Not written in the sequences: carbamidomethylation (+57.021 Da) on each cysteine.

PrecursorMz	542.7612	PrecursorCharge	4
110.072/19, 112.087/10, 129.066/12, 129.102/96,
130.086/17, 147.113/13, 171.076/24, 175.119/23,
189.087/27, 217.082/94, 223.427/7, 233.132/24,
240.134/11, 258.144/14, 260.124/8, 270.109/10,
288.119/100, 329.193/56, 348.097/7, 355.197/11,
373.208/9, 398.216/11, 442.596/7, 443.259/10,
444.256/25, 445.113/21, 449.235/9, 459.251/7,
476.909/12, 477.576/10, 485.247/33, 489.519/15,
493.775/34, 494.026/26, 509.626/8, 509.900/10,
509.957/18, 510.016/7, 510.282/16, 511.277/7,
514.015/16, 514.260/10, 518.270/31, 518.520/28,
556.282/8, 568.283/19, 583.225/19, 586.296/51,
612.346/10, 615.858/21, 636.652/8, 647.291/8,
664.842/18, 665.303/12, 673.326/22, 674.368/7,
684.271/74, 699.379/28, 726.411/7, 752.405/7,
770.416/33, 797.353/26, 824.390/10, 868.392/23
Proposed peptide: no reliable match

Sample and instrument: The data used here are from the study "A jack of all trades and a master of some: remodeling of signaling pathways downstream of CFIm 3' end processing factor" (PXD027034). The sample was sourced from Homo sapiens. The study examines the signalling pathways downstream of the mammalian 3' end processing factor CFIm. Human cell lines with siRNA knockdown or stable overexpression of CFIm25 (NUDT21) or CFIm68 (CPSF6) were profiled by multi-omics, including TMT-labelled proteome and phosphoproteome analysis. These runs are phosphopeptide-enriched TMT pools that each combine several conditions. Conditions of this sample: material: cultured cells (cell line). Recorded on Q Exactive HF.